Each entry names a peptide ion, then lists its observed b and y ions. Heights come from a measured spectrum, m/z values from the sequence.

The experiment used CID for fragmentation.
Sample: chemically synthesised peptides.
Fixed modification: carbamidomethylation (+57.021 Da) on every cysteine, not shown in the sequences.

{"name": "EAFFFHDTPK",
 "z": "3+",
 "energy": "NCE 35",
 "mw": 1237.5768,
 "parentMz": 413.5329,
 "mz": [744.367, 597.299, 555.274, 519.756, 498.217, 460.240, 447.693, 446.222, 390.179, 372.687, 345.213, 299.153, 244.166, 201.087, 173.110, 147.113],
 "ab": [1, 1, 3, 160, 2, 1, 10, 1000, 1, 932, 1, 23, 4, 3, 1, 1],
 "ann": ["y(6)", "y(5)", "y(9)++", "y(8)++", "b(8)++", "y(4)", "b(7)++", "y(7)++", "b(6)++", "y(6)++", "y(3)", "y(5)++", "y(2)", "b(2)", "y(3)++", "y(1)"]}

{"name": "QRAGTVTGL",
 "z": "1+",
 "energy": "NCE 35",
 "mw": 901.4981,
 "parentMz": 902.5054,
 "mz": [774.447, 771.411, 714.389, 618.346, 613.342, 514.273, 413.226, 389.239, 356.204, 290.171, 285.167],
 "ab": [80, 1000, 37, 114, 97, 153, 73, 15, 72, 21, 71],
 "ann": ["y(8)", "b(8)", "b(7)", "y(7)", "b(6)", "b(5)", "b(4)", "y(4)", "b(3)", "y(3)", "b(2)"]}

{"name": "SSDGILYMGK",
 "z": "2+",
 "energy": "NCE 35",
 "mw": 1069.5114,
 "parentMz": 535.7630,
 "mz": [983.487, 924.413, 896.455, 867.392, 781.428, 736.351, 724.406, 611.322, 573.288, 498.238, 492.247, 460.204, 448.731, 391.217, 347.120, 335.175, 306.165, 290.098, 204.134, 175.071],
 "ab": [10, 43, 502, 109, 297, 131, 156, 1000, 245, 566, 61, 433, 68, 15, 64, 238, 9, 66, 96, 109],
 "ann": ["y(9)", "b(9)", "y(8)", "b(8)", "y(7)", "b(7)", "y(6)", "y(5)", "b(6)", "y(4)", "y(9)++", "b(5)", "y(8)++", "y(7)++", "b(4)", "y(3)", "y(5)++", "b(3)", "y(2)", "b(2)"]}

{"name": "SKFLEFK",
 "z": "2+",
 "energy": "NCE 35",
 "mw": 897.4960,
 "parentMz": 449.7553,
 "mz": [811.471, 752.398, 683.376, 605.329, 536.308, 476.287, 423.224, 406.239, 376.703, 363.203, 342.192, 294.181, 216.134, 147.113],
 "ab": [2, 50, 1000, 320, 181, 42, 55, 55, 1, 70, 1, 476, 199, 20],
 "ann": ["y(6)", "b(6)", "y(5)", "b(5)", "y(4)", "b(4)", "y(3)", "y(6)++", "b(6)++", "b(3)", "y(5)++", "y(2)", "b(2)", "y(1)"]}

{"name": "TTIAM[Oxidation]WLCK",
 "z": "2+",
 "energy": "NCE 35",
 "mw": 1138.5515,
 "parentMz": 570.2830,
 "mz": [1038.511, 993.453, 937.463, 833.423, 824.379, 753.342, 720.339, 606.307, 534.259, 519.759, 469.235, 420.228, 412.693, 387.224, 377.175, 316.187, 307.143, 203.103],
 "ab": [11, 161, 876, 140, 1000, 402, 56, 298, 72, 112, 903, 125, 12, 78, 21, 68, 389, 164],
 "ann": ["y(8)", "b(8)", "y(7)", "b(7)", "y(6)", "y(5)", "b(6)", "y(4)", "b(5)", "y(8)++", "y(7)++", "y(3)", "y(6)++", "b(4)", "y(5)++", "b(3)", "y(2)", "b(2)"]}

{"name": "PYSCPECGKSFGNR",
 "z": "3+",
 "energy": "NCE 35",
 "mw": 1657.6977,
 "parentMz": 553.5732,
 "mz": [1166.460, 1151.526, 1079.428, 1054.474, 951.333, 925.431, 894.312, 781.330, 765.400, 742.800, 734.281, 708.379, 699.798, 685.779, 657.268, 656.282, 583.734, 580.284, 576.267, 540.218, 527.740, 508.186, 493.252, 463.219, 383.204, 354.693, 348.155, 346.183, 290.646, 289.162, 261.123, 175.119],
 "ab": [1, 16, 2, 1, 3, 14, 10, 303, 16, 3, 21, 3, 1000, 1, 16, 91, 1, 56, 209, 2, 5, 30, 18, 51, 7, 2, 18, 22, 3, 2, 60, 6],
 "ann": ["b(10)", "y(10)", "b(9)", "y(9)", "b(8)", "y(8)", "b(7)", "y(13)++", "y(7)", "b(13)++", "b(6)", "y(6)", "y(12)++", "b(12)++", "b(11)++", "y(11)++", "b(10)++", "y(5)", "y(10)++", "b(9)++", "y(9)++", "b(4)", "y(4)", "y(8)++", "y(7)++", "y(6)++", "b(3)", "y(3)", "y(5)++", "y(2)", "b(2)", "y(1)"]}

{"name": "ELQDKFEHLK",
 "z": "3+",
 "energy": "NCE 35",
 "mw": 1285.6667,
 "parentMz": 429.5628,
 "mz": [1027.484, 890.425, 801.462, 761.383, 673.367, 614.314, 579.319, 570.788, 526.298, 522.777, 514.246, 486.219, 458.748, 445.716, 401.235, 397.256, 371.193, 337.187, 263.653, 260.197, 243.134, 199.132, 147.113, 130.602],
 "ab": [1, 4, 2, 2, 55, 13, 88, 213, 159, 708, 443, 19, 1000, 6, 666, 128, 11, 117, 9, 75, 41, 79, 58, 3],
 "ann": ["b(8)", "b(7)", "y(6)", "b(6)", "y(5)", "b(5)", "y(9)++", "b(9)++", "y(4)", "y(8)++", "b(8)++", "b(4)", "y(7)++", "b(7)++", "y(6)++", "y(3)", "b(3)", "y(5)++", "y(4)++", "y(2)", "b(2)", "y(3)++", "y(1)", "y(2)++"]}

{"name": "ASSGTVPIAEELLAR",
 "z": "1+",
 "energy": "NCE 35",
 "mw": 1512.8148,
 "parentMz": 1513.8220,
 "mz": [1442.785, 1355.753, 1339.710, 1268.721, 1268.673, 1211.699, 1155.589, 1110.652, 1042.505, 1011.583, 914.531, 913.463, 801.446, 784.420, 730.409, 713.383, 601.367, 600.299, 503.246, 472.324],
 "ab": [108, 634, 52, 524, 524, 174, 34, 449, 40, 1000, 52, 14, 225, 88, 91, 41, 783, 7, 13, 379],
 "ann": ["y(14)", "y(13)", "b(14)", "y(12)", "b(13)", "y(11)", "b(12)", "y(10)", "b(11)", "y(9)", "y(8)", "b(10)", "y(7)", "b(9)", "y(6)", "b(8)", "y(5)", "b(7)", "b(6)", "y(4)"]}